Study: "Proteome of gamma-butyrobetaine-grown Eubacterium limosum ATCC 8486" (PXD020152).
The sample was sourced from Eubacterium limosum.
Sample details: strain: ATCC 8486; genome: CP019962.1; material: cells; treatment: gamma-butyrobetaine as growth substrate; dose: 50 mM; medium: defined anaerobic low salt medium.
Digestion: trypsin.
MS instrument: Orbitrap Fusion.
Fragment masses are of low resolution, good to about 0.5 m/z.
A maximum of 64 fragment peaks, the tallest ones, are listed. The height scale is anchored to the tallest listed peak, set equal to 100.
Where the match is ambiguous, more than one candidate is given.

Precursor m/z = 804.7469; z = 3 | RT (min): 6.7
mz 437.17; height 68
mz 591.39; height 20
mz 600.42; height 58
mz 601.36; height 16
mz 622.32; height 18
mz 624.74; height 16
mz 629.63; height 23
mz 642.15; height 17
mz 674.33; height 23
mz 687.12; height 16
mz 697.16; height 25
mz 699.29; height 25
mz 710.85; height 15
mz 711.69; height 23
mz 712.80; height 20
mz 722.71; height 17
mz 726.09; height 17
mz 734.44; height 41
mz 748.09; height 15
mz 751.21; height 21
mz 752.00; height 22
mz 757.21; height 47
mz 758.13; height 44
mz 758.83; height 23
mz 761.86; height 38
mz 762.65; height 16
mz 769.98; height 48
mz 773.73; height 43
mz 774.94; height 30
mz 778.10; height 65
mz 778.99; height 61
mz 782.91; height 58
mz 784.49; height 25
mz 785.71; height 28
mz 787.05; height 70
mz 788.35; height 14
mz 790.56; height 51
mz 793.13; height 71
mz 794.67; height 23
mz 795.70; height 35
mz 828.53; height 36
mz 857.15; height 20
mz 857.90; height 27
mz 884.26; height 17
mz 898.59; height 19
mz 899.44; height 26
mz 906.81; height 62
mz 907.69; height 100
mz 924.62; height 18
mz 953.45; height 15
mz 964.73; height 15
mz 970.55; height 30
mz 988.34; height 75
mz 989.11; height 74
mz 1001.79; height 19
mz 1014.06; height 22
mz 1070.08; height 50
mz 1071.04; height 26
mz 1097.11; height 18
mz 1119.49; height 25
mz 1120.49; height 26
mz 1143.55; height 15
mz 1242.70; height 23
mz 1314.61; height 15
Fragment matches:
437.17 y3 +YVR
600.42 y4 +Y
699.29 y5 +V
828.53 y6 +E
899.44 y7 +A
970.55 y8 +A
591.39 b5
1143.55 b11
1242.70 b12 +V
622.32 b12^2+
757.21 b15^2+ +AEA
793.13 b16^2+ +A
857.90 b17^2+ +E
906.81 b18^2+ +V
988.34 b19^2+ +Y
1070.08 b20^2+ +Y
1119.49 b21^2+ +V
953.45 y8-NH3
601.36 y4 isotope
Match: NQYNAPISAALVAEAAEVYYVR (0.90)
Modified residues: none; Theoretical neutral mass: 2411.2121 Da; Error: +2.8 ppm; Bond coverage: 11 of 21; From protein: Diol dehydratase small subunit (pduE, A0AAC9QT38); Taxon: Eubacterium limosum